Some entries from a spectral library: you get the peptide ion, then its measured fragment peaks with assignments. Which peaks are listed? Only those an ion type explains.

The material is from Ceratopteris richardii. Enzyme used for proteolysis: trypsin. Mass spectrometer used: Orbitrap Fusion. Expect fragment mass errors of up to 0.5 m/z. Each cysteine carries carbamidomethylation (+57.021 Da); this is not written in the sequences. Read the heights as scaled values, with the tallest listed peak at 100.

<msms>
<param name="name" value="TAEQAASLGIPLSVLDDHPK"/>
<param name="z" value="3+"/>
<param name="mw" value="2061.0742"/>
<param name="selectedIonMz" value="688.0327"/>
<msms>
<ion mass="302.21" rel_int="4.1" ion="b3+"/>
<ion mass="430.22" rel_int="4.9" ion="b4+"/>
<ion mass="501.28" rel_int="12.8" ion="b5+"/>
<ion mass="560.96" rel_int="31.4" ion="y10++"/>
<ion mass="617.51" rel_int="10.1" ion="y11++"/>
<ion mass="630.89" rel_int="19.9" ion="y18+++"/>
<ion mass="645.77" rel_int="26.6" ion="y12++"/>
<ion mass="659.41" rel_int="5.5" ion="b7+"/>
<ion mass="702.57" rel_int="15.0" ion="y13++"/>
<ion mass="724.42" rel_int="6.9" ion="y6+"/>
<ion mass="746.16" rel_int="59.3" ion="y14++"/>
<ion mass="772.48" rel_int="8.3" ion="b8+"/>
<ion mass="781.63" rel_int="100.0" ion="y15++"/>
<ion mass="817.15" rel_int="78.7" ion="y16++"/>
<ion mass="881.21" rel_int="58.1" ion="y17++"/>
<ion mass="910.50" rel_int="5.2" ion="y8+"/>
<ion mass="911.49" rel_int="2.5" ion="y8+ isotope"/>
<ion mass="936.73" rel_int="11.9" ion="y18-H2O++"/>
<ion mass="942.53" rel_int="6.5" ion="b10+"/>
<ion mass="945.76" rel_int="68.8" ion="y18++"/>
<ion mass="1120.62" rel_int="16.8" ion="y10+"/>
<ion mass="1121.61" rel_int="9.8" ion="y10+ isotope"/>
</msms>
</msms>
Confidence in the match: 0.99

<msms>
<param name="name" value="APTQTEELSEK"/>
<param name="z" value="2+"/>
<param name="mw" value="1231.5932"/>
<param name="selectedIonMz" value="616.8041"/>
<msms>
<ion mass="363.15" rel_int="7.5" ion="y3+"/>
<ion mass="398.18" rel_int="4.5" ion="b4+"/>
<ion mass="476.35" rel_int="10.9" ion="y4+"/>
<ion mass="499.33" rel_int="3.3" ion="b5+"/>
<ion mass="523.77" rel_int="73.0" ion="y9-H2O++"/>
<ion mass="532.67" rel_int="8.7" ion="y9++"/>
<ion mass="572.46" rel_int="13.5" ion="y10-H2O++"/>
<ion mass="581.36" rel_int="51.9" ion="y10++"/>
<ion mass="605.53" rel_int="9.4" ion="y5+"/>
<ion mass="607.95" rel_int="100.0" ion="precursor-H2O++"/>
<ion mass="734.45" rel_int="10.1" ion="y6+"/>
<ion mass="735.32" rel_int="4.2" ion="y6+ isotope"/>
<ion mass="835.37" rel_int="27.6" ion="y7+"/>
<ion mass="836.47" rel_int="14.7" ion="y7+ isotope"/>
<ion mass="870.38" rel_int="5.9" ion="b8+"/>
<ion mass="871.29" rel_int="3.9" ion="b8+ isotope"/>
<ion mass="963.51" rel_int="16.1" ion="y8+"/>
<ion mass="964.54" rel_int="9.5" ion="y8+ isotope"/>
<ion mass="1064.57" rel_int="30.5" ion="y9+"/>
<ion mass="1065.59" rel_int="8.6" ion="y9+ isotope"/>
</msms>
</msms>
Confidence in the match: 0.99

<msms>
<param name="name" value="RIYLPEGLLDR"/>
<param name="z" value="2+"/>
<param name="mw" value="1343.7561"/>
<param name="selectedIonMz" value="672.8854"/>
<msms>
<ion mass="516.39" rel_int="26.7" ion="y4+"/>
<ion mass="546.29" rel_int="20.8" ion="b4+"/>
<ion mass="573.33" rel_int="61.9" ion="y5+"/>
<ion mass="574.28" rel_int="12.9" ion="y5+ isotope"/>
<ion mass="643.43" rel_int="22.3" ion="b5+"/>
<ion mass="663.53" rel_int="100.0" ion="precursor-H2O++"/>
<ion mass="755.40" rel_int="14.1" ion="b6-NH3+"/>
<ion mass="772.38" rel_int="56.3" ion="b6+"/>
<ion mass="773.44" rel_int="22.6" ion="b6+ isotope"/>
<ion mass="799.42" rel_int="25.6" ion="y7+"/>
<ion mass="800.40" rel_int="12.1" ion="y7+ isotope"/>
<ion mass="829.50" rel_int="13.8" ion="b7+"/>
<ion mass="942.56" rel_int="12.9" ion="b8+"/>
<ion mass="943.49" rel_int="9.7" ion="b8+ isotope"/>
<ion mass="1055.56" rel_int="14.1" ion="b9+"/>
<ion mass="1075.63" rel_int="18.6" ion="y9+"/>
<ion mass="1153.58" rel_int="13.0" ion="b10-NH3+"/>
<ion mass="1170.67" rel_int="65.9" ion="b10+"/>
<ion mass="1188.61" rel_int="26.6" ion="y10+"/>
<ion mass="1189.60" rel_int="13.2" ion="y10+ isotope"/>
</msms>
</msms>
Confidence in the match: 0.99

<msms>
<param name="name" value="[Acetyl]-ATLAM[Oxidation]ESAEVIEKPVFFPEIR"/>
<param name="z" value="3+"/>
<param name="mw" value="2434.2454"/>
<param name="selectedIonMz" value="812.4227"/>
<msms>
<ion mass="288.35" rel_int="9.2" ion="y2+"/>
<ion mass="399.21" rel_int="8.3" ion="b4+"/>
<ion mass="514.35" rel_int="13.0" ion="y4+"/>
<ion mass="587.90" rel_int="9.1" ion="b11++ or y15+++"/>
<ion mass="631.46" rel_int="26.4" ion="y10++"/>
<ion mass="661.53" rel_int="15.3" ion="y5+"/>
<ion mass="662.50" rel_int="8.5" ion="y5+ isotope"/>
<ion mass="775.01" rel_int="84.2" ion="y20+++"/>
<ion mass="881.30" rel_int="41.1" ion="y15++"/>
<ion mass="945.73" rel_int="45.4" ion="y16++"/>
<ion mass="1004.66" rel_int="27.8" ion="y8+"/>
<ion mass="1010.24" rel_int="11.5" ion="b18++ or y17-H2O++"/>
<ion mass="1019.36" rel_int="100.0" ion="y17++"/>
<ion mass="1054.77" rel_int="97.3" ion="y18++"/>
<ion mass="1061.36" rel_int="17.2" ion="b10+"/>
<ion mass="1174.64" rel_int="19.1" ion="b11+"/>
<ion mass="1175.64" rel_int="12.3" ion="b11+ isotope"/>
<ion mass="1303.57" rel_int="9.2" ion="b12+"/>
</msms>
</msms>
Confidence in the match: 0.99